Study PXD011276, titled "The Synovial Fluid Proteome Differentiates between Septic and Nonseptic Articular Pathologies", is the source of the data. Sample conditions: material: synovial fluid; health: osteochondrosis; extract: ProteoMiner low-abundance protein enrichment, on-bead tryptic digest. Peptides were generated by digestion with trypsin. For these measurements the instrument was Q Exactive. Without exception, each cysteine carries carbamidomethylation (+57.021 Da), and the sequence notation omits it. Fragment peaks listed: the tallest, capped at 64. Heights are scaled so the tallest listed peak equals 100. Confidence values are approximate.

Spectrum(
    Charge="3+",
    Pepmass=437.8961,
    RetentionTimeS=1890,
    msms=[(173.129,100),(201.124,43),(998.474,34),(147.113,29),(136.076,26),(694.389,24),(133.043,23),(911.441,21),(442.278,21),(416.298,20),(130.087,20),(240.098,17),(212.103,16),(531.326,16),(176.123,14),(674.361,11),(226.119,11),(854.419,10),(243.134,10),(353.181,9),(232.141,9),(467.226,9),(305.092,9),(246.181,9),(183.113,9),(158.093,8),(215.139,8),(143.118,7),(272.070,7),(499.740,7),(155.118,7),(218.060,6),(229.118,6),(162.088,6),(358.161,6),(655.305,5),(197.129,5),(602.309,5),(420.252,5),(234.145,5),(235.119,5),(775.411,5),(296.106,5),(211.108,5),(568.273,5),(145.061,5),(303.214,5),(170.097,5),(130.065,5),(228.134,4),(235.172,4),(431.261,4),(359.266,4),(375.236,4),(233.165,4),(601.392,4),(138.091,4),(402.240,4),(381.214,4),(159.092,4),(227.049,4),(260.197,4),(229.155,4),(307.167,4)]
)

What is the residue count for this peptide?
Its length is 11 residues.

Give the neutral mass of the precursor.
1310.666 Da, from (m/z − 1.00728) × 3.

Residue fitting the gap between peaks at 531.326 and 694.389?
The difference is 163.063, which corresponds to tyrosine (Y), residue mass 163.063.

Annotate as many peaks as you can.
303.214,y2+
416.298,y3+
531.326,y4+
694.389,y5+
854.419,y6+
911.441,y7+
998.474,y8+
499.740,y8++
201.124,b2+
158.093,y1-NH3+
183.113,b2-H2O+
173.129,a2+
145.061,internal SG
218.060,internal GC
229.118,internal DL
305.092,internal SGC
133.043,Imm-C(cam)
136.076,Imm-Y

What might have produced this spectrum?
#1 LSISGCYDLKR (99%)